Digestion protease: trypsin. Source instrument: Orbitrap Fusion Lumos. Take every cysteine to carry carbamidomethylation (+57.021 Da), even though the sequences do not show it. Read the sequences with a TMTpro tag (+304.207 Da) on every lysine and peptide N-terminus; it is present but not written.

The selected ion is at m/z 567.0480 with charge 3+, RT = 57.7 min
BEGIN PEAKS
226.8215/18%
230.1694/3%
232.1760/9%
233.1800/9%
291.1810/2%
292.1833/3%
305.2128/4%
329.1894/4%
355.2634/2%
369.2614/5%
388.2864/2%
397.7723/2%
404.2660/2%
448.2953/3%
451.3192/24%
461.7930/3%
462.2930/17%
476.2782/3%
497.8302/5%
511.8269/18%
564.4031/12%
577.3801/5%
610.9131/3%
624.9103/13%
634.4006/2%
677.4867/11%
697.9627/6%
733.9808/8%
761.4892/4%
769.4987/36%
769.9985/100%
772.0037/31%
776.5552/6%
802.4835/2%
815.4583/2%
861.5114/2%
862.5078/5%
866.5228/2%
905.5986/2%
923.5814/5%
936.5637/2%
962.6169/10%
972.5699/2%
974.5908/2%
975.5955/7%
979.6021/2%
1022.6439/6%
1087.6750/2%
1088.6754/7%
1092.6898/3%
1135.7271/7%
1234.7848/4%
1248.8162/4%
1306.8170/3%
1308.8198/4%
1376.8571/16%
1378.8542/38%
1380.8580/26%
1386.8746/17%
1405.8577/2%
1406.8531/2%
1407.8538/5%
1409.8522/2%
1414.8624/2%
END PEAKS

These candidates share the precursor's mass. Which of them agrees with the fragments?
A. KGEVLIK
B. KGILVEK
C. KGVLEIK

Option A. Matched b and y ions: 15 for A, 7 for B and 9 for C.

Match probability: 0.99
Matched peaks: 451.32 is y_1 | 564.40 is y_2 | 677.49 is y_3 | 776.56 is y_4 | 905.60 is y_5 | 962.62 is y_6 | 369.26 is b_1^2 | 397.77 is b_2^2 | 923.58 is b_3 | 462.29 is b_3^2 | 1022.64 is b_4 | 511.83 is b_4^2 | 1135.73 is b_5 | 1248.82 is b_6 | 624.91 is b_6^2 | 305.21 is cleaved tag